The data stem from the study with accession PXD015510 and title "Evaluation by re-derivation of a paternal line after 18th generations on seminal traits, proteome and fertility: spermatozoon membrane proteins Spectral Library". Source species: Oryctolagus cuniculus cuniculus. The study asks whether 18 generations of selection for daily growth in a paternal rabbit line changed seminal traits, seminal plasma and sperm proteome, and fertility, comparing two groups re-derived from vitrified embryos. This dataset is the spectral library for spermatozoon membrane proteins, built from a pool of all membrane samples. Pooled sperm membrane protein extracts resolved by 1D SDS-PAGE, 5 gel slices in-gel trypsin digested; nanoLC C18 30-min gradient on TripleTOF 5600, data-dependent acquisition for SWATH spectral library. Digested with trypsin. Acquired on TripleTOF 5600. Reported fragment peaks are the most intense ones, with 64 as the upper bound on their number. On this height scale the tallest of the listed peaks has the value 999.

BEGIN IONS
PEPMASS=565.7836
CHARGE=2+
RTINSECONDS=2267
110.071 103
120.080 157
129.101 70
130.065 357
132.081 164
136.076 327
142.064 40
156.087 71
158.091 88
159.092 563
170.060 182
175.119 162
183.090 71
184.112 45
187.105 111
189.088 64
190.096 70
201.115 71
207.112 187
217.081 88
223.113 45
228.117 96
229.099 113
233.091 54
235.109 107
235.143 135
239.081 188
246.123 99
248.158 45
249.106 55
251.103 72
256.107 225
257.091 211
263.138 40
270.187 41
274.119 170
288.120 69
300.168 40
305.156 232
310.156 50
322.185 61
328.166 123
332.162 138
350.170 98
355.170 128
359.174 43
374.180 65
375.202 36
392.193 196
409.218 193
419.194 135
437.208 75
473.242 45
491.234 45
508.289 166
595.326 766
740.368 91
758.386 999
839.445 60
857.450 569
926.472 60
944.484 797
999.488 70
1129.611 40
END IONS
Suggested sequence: WSVYSVSFR
P(correct): 99%
Mods: none; Formula: C54H75N13O14; Theoretical neutral mass: 1129.5556 Da; Matched intensity: 69%; Neutral mass: 1129.553 Da
Interpreted peaks: y1 (175.119); y2 (322.185); y3 (409.218); y4 (508.289); y5 (595.326); y6 (758.386); y7 (857.450); y8 (944.484); b2 (274.119); y1-NH3 (158.091); y2-NH3 (305.156); y3-NH3 (392.193); y6-H2O (740.368); y7-H2O (839.445); y8-H2O (926.472); b2-H2O (256.107); b3-H2O (355.170); a2 (246.123); internal SF-CO (207.112); internal YS-H2O (233.091); internal SF (235.109); internal VY-CO (235.143); internal YS (251.103); internal VY (263.138); internal SVY-H2O (332.162); internal SVY (350.170); imm(F) (120.080); imm(Y) (136.076); imm(W) (159.092)